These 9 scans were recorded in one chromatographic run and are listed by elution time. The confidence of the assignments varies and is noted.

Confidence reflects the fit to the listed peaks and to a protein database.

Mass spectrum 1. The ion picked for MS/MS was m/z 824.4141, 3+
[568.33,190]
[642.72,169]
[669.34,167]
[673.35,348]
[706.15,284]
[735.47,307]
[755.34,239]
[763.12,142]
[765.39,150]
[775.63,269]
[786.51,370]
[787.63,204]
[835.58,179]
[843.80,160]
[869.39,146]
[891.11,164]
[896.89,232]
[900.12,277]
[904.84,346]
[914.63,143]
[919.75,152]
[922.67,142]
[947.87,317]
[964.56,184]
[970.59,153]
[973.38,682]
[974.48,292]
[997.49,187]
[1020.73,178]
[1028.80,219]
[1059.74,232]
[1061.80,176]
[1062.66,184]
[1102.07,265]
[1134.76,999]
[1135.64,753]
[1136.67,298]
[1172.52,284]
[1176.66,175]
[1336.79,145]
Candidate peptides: {"(fo)-QLKEHAVEGDC(cam)DFQLLKLDGK": "90%"}
Assignments: 568.33 -> b10++, 669.34 -> y11++, 673.35 -> y6, 706.15 -> b12++, 735.47 -> b6, 755.34 -> y13++, 786.51 -> y7, 787.63 -> y7 iso1, 843.80 -> b14++, 869.39 -> y15++, 891.11 -> b15-H2O++, 900.12 -> b15++, 904.84 -> y16++, 914.63 -> y8, 973.38 -> y17++, 1020.73 -> b17++ or b9, 1061.80 -> y9, 1134.76 -> b19++, 1176.66 -> y10, 1336.79 -> y11

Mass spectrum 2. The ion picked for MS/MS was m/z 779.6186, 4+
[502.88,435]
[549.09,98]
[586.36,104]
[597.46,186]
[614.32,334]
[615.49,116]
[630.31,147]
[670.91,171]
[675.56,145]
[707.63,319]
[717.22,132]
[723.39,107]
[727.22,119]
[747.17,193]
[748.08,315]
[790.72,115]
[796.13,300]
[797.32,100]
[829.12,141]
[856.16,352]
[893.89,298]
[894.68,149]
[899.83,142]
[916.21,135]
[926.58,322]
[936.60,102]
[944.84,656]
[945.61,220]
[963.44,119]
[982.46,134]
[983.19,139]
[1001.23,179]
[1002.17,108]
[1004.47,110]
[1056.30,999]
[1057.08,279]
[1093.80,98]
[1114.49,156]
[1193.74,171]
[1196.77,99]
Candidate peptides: {"RFEPC(cam)SSSYLPLRPSEGFPNYC(cam)TPPR picked at isotope +1": "80%", "another sequence or form": "20%"}
Assignments: 502.88 -> y8++, 614.32 -> b10++, 630.31 -> y5, 916.21 -> b23+++, 944.84 -> y16++, 982.46 -> b17++, 1001.23 -> y17++, 1004.47 -> y8, 1056.30 -> b18++, 1114.49 -> b9

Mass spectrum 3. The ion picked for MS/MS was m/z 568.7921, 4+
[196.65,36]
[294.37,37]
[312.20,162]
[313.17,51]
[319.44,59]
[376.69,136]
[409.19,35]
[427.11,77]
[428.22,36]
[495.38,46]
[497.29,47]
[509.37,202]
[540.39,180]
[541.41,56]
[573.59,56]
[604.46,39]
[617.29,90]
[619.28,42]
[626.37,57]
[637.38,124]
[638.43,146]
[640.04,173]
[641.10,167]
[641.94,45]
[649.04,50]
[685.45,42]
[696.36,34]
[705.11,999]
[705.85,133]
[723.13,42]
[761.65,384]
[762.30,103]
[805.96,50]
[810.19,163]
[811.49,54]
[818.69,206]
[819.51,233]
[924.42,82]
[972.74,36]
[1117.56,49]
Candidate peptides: {"EGAIHRE(-h2o)ELVYELNPLDHR": "25%", "E(-h2o)GAIHREELVYELNPLDHR": "25%", "EGAIHREE(-h2o)LVYELNPLDHR": "25%", "EGAIHREELVYE(-h2o)LNPLDHR": "5%", "another sequence or form": "20%"}
Assignments, assuming the first: 312.20 -> y2, 319.44 -> y5++, 376.69 -> y6++, 409.19 -> y3-H2O, 427.11 -> y3, 497.29 -> y8++, 509.37 -> b9++, 540.39 -> y4, 541.41 -> y4 iso1, 637.38 -> y5, 705.11 -> b12++, 761.65 -> b13++, 818.69 -> b14++

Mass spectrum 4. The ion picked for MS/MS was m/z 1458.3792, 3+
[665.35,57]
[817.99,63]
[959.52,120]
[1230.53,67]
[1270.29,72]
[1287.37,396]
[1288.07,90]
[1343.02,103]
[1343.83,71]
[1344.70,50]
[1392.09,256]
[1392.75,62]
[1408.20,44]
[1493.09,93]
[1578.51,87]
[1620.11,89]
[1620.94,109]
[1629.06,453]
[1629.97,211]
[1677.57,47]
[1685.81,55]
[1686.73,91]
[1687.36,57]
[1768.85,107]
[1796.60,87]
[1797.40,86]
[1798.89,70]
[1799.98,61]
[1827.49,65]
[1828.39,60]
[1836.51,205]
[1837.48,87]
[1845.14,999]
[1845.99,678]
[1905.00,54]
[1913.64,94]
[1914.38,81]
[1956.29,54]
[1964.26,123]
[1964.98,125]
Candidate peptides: {"TPFVTHPGYDTGNGIQLPGTSGQQPSVGQQMIFEEHGFRR picked at isotope +2": "70%", "TPFVTHPGYDTGN(deam)GIQLPGTSGQQPSVGQQMIFEEHGFRR picked at isotope +1": "5%", "TPFVTHPGYDTGNGIQLPGTSGQ(deam)QPSVGQQMIFEEHGFRR picked at isotope +1": "5%", "TPFVTHPGYDTGNGIQLPGTSGQQ(deam)PSVGQQMIFEEHGFRR picked at isotope +1": "5%", "another sequence or form": "15%"}
Assignments, assuming the first: 665.35 -> b6-H2O, 817.99 -> y13++, 959.52 -> y16++, 1287.37 -> y23++, 1343.02 -> y37+++, 1392.09 -> y38+++, 1493.09 -> y27++, 1578.51 -> y29++, 1620.11 -> y30-H2O++ or y30-NH3++, 1629.06 -> y30++, 1685.81 -> b16, 1686.73 -> y31++, 1796.60 -> y33++, 1798.89 -> b17, 1799.98 -> b17 iso1, 1845.14 -> y34++, 1913.64 -> y35++, 1964.26 -> y36++

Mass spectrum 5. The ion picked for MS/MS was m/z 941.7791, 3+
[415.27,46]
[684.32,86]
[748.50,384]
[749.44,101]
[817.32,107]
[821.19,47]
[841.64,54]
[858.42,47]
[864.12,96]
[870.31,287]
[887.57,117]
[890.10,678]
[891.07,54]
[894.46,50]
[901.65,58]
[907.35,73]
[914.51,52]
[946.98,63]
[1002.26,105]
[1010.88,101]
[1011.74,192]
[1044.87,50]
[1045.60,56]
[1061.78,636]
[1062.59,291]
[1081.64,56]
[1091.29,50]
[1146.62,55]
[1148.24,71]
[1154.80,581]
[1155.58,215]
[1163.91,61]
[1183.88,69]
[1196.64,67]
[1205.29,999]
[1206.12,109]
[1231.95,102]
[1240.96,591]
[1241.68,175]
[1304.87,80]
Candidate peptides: {"SGAQATWTELPWPHEKVD(-h2o)GALC(cam)MEK": "20%", "SGAQATWTELPWPHEKVDGALC(cam)ME(-h2o)K": "10%", "SGAQATWTELPWPHE(-h2o)KVDGALC(cam)MEK": "5%", "another sequence or form": "65%"}
Assignments, assuming the first: 415.27 -> b5, 684.32 -> b7-H2O, 748.50 -> y13++, 841.64 -> y14++, 870.31 -> y22+++, 890.10 -> y15++, 901.65 -> b16-H2O++, 914.51 -> b9-H2O, 1002.26 -> y17-H2O++, 1010.88 -> y17++, 1045.60 -> b10, 1061.78 -> y18++, 1154.80 -> y19++, 1205.29 -> y20++, 1231.95 -> y21-H2O++ or y21-NH3++, 1240.96 -> y21++, 1304.87 -> y22++

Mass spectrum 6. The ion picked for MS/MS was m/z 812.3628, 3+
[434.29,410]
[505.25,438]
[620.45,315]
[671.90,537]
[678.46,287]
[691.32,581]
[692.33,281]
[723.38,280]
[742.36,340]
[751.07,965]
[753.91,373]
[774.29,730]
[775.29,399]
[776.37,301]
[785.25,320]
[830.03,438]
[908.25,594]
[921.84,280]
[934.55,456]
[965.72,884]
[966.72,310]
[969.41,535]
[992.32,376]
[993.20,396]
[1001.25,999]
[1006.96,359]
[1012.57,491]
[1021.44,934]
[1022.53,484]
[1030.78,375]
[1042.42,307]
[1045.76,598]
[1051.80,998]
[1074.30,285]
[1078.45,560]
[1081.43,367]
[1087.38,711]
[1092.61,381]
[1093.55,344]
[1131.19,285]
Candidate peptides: {"HYYESEVLAM(ox)N(deam)FQDWATASR": "50%", "HYYESEVLAM(ox)NFQDWATASR picked at isotope +1": "45%"}
Assignments, assuming the first: 434.29 -> y4, 505.25 -> y5, 620.45 -> b10++, 691.32 -> y6, 692.33 -> y6 iso1, 908.25 -> b7, 921.84 -> y16++, 934.55 -> y8, 1021.44 -> b8, 1022.53 -> b8 iso1, 1051.80 -> b17++, 1074.30 -> b9-H2O, 1081.43 -> y9, 1087.38 -> b18++, 1092.61 -> b9, 1131.19 -> b19++

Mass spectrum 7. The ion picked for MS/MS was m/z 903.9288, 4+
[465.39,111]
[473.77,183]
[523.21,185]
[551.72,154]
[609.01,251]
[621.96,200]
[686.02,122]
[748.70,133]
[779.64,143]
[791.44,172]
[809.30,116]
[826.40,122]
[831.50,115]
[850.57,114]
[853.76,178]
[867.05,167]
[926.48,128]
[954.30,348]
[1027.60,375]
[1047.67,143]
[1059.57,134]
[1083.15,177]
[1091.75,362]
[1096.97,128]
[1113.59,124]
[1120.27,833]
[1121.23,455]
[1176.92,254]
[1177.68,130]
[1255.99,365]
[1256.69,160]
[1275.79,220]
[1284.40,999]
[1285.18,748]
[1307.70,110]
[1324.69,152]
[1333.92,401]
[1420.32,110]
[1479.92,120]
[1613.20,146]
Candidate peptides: {"DTDRFSSHVGGTLGQFYQEVLWGSPAASDDGRR picked at isotope +1": "35%", "another sequence or form": "65%"}
Assignments: 473.77 -> b8++, 523.21 -> b9++, 551.72 -> b10++, 791.44 -> b7-H2O, 809.30 -> b7, 853.76 -> b16++, 954.30 -> y17++, 1027.60 -> y18++, 1091.75 -> y19++, 1120.27 -> y20++, 1176.92 -> y21++, 1255.99 -> y23++, 1256.69 -> y12-H2O, 1284.40 -> y24++, 1324.69 -> y25-H2O++, 1333.92 -> y25++, 1613.20 -> b30++

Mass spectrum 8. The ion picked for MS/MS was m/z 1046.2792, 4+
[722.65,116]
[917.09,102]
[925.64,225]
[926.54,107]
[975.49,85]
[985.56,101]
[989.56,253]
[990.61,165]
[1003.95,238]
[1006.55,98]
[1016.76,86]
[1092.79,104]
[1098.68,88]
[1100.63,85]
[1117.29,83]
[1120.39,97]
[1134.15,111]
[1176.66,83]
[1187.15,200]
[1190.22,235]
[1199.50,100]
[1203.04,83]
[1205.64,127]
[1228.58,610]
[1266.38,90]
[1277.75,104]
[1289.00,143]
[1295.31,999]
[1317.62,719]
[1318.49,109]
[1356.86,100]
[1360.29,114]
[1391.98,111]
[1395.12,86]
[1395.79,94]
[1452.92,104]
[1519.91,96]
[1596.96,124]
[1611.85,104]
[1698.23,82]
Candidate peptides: {"LGQSLDC(cam)NAEVYVVPWEKKIYPTVNC(cam)QPLGMISLMK picked at isotope +1": "85%", "another sequence or form": "15%"}
Assignments: 722.65 -> y6, 989.56 -> y9, 990.61 -> y9 iso1, 1190.22 -> y30+++, 1228.58 -> y31+++, 1266.38 -> y32+++, 1277.75 -> y11, 1295.31 -> y33+++, 1317.62 -> y22++, 1356.86 -> y35+++, 1391.98 -> y12, 1395.79 -> b24++, 1452.92 -> b25++, 1596.96 -> b27++, 1611.85 -> y27++

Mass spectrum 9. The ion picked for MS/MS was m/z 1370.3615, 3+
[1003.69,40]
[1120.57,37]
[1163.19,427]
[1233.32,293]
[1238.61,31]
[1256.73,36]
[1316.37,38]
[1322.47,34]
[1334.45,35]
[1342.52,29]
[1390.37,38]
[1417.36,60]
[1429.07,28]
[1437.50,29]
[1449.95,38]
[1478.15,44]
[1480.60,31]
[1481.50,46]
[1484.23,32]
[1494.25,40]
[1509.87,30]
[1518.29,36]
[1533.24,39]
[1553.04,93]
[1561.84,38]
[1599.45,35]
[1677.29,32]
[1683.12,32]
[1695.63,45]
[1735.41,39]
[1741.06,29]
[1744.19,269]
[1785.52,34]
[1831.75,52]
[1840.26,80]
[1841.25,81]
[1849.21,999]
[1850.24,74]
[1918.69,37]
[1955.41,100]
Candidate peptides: {"AQLVPLPPSTYVEFTVSGTDC(cam)VAKEATEAAKC(cam)NLLAEK picked at isotope +1": "55%", "another sequence or form": "45%"}
Assignments: 1003.69 -> y18++, 1163.19 -> y32+++, 1233.32 -> y23++, 1553.04 -> y28++, 1695.63 -> y31++, 1744.19 -> y32++, 1840.26 -> y34-H2O++ or y34-NH3++, 1849.21 -> y34++, 1955.41 -> y36++

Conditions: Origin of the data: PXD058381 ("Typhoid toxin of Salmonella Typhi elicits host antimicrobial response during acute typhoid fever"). The sample under study is from Homo sapiens. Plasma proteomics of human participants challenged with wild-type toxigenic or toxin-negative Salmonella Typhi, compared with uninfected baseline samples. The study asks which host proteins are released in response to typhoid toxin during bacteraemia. The proteins were cleaved with trypsin. The instrument was LTQ Orbitrap Elite, and the fragmentation method was CID. Fragment tolerance: 0.5 m/z.